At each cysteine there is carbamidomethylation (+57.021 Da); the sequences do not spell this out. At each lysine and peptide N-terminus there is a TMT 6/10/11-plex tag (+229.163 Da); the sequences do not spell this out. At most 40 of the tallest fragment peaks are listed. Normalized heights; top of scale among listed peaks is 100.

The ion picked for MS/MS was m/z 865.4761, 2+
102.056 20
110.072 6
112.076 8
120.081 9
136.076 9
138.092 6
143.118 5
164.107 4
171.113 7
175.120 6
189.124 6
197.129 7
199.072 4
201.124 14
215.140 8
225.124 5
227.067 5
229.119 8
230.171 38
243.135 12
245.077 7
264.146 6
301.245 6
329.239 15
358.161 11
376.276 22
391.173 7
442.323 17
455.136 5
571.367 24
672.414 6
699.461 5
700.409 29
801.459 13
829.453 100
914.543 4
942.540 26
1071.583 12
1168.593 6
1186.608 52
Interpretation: VLEEELEDLELGL
Certainty: near certain, 99%
Mass error: +8.1 ppm | Source protein: Partner of Y14 and mago (Pym1, Q8CHP5) | Protein positions: 191-203 | Precursor neutral mass: 1728.938 Da | Stretches of unproven order: L9-L11, G12-L13
What each peak is:
y2 189.124
b1 329.239
b2 442.323
b3 571.367
b4 700.409
b5 829.453
b6 942.540
b7 1071.583
b8 1186.608
y2-H2O 171.113
b8-H2O 1168.593
a1 301.245
a4 672.414
a5 801.459
a6 914.543
int DL-CO 201.124
int LE-CO 215.140
int LE-H2O 225.124
int ED-H2O 227.067
int DL 229.119
int LE 243.135
int ED 245.077
int LED 358.161
immonium E 102.056
whole tag 230.171

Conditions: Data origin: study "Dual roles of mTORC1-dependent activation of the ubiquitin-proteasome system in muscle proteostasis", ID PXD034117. Biological source: Mus musculus. Recorded for this sample: material: skeletal muscle. Digest: trypsin. Mass spectrometer: Q Exactive HF.